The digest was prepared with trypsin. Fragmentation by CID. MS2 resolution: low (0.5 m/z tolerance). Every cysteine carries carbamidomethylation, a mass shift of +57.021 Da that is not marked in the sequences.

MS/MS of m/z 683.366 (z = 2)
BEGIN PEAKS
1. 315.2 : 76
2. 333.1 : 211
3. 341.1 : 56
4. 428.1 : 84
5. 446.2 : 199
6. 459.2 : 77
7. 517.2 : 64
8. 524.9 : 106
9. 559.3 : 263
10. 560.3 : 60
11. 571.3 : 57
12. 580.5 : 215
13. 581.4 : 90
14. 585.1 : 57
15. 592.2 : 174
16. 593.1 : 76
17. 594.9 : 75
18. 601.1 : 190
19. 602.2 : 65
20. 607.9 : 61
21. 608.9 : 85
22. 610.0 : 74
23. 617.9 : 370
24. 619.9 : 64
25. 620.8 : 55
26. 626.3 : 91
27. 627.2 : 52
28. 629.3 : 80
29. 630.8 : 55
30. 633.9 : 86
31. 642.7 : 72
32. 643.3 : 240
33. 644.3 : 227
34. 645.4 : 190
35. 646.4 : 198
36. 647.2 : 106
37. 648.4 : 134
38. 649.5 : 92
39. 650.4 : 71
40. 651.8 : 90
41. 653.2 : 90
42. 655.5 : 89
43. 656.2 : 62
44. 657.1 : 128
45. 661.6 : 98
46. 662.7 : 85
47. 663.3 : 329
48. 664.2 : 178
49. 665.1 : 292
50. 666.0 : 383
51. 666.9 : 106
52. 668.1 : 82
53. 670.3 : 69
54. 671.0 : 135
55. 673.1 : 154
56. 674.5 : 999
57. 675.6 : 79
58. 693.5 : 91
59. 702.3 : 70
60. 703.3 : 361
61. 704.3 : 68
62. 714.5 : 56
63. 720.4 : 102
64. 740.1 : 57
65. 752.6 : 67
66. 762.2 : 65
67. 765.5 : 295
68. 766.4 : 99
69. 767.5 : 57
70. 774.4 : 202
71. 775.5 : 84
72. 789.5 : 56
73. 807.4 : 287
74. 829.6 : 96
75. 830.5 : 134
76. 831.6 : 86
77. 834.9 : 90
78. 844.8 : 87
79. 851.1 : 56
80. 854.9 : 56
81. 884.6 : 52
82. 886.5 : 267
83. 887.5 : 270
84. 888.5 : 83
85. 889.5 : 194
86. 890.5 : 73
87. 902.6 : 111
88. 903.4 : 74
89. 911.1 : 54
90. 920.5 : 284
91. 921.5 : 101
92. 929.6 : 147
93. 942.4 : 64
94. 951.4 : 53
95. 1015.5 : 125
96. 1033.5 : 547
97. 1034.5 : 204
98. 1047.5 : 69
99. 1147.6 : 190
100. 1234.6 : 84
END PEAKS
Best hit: LYSLDAGSIINSL
Probability: 99%
Modified residues: none
Formula: C61H100N14O21
Calculated monoisotopic mass: 1364.7187 Da
Bonds covered: 9 of 12
Termini: one end was not made by the enzyme
Order not fixed by the main ion series: L1-L4
Marked peaks:
y3-H2O 315.2
y3 333.1
y4 446.2
b4-H2O 459.2
y5 559.3
y5+i 560.3
b5 592.2
b5+i 593.1
y6-NH3 629.3
y6 646.4
y6+i 647.2
b6 663.3
b6+i 664.2
p-H2O^2 674.5
b7-H2O 702.3
y7 703.3
y7+i 704.3
b7 720.4
y8 774.4
y8+i 775.5
b8-H2O 789.5
b8 807.4
y9 889.5
y9+i 890.5
b9 920.5
b9+i 921.5
b10-H2O 1015.5
b10 1033.5
b10+i 1034.5
b11 1147.6
b12 1234.6